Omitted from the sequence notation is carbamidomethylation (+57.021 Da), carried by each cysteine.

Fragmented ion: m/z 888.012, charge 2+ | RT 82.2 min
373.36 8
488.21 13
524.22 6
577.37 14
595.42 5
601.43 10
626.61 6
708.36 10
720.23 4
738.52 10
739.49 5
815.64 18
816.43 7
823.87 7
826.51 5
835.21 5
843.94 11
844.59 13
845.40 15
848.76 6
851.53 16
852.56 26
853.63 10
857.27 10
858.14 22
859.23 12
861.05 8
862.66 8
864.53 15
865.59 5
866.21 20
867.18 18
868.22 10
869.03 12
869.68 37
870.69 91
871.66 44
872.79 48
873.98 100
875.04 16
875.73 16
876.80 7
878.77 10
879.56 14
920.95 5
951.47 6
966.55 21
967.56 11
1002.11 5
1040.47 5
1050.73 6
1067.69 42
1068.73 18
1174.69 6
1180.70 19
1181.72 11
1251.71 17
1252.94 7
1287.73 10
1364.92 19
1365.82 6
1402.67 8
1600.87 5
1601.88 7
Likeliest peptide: TPLVLAITNNHIDVVR
Posterior probability: 99%
Modifications: none
Molecular formula: C79H135N23O23
Share of listed intensity explained: 31%
Bonds covered: 11 of 15
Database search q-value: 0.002
Organism: Saccharomyces cerevisiae
Neutral mass: 1774.009 Da
Order not fixed by the main ion series: T1-V4
Fragment annotation: 373.36 y3, 488.21 y4, 577.37 b6-H2O, 595.42 b6, 601.43 y5, 626.61 y11++, 738.52 y6, 739.49 y6 M+1, 852.56 y7, 853.63 y7 M+1, 966.55 y8, 967.56 y8 M+1, 1050.73 y9-NH3, 1067.69 y9, 1068.73 y9 M+1, 1174.69 b11, 1180.70 y10, 1181.72 y10 M+1, 1251.71 y11, 1287.73 b12, 1364.92 y12, 1365.82 y12 M+1, 1402.67 b13, 1600.87 b15

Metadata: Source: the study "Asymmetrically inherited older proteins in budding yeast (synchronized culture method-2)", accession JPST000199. This one is from Saccharomyces cerevisiae. Conditions of this sample: run type: fraction series; material: daughter cells; time: one synchronized cell cycle from virgin G1 cells; fraction: 15. The proteins underwent trypsin digestion. These spectra were measured on LTQ Orbitrap. Fragments were measured at unit resolution, so match them within 0.5 m/z.